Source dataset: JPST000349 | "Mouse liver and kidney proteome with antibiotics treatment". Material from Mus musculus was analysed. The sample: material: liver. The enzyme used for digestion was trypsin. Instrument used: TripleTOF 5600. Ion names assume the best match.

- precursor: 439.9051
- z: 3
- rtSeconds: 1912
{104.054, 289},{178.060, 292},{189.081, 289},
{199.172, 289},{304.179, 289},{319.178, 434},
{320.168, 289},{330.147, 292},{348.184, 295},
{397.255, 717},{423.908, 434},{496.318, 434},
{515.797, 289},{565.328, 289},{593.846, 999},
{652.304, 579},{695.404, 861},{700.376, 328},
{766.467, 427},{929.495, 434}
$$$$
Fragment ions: immonium M (104.05), y_5-NH3^2 (304.18), y_3 (397.26), y_4 (496.32), y_9^2 (515.80), y_10^2 (565.33), y_11^2 (593.85), y_7 (766.47)
Match: MGVTYAAQVHLK
Match confidence: 90%
Modified residues: none; Molecular formula: C59H96N16O16S; Monoisotopic mass: 1316.6911 Da; Explained intensity: 44%; Bonds covered: 6 of 11; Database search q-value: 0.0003; Protein: Sarcosine dehydrogenase, mitochondrial (Sardh, Q99LB7); Species: Mus musculus; Stretches of unproven order: T4-Y5, A6-Q8, H10-K12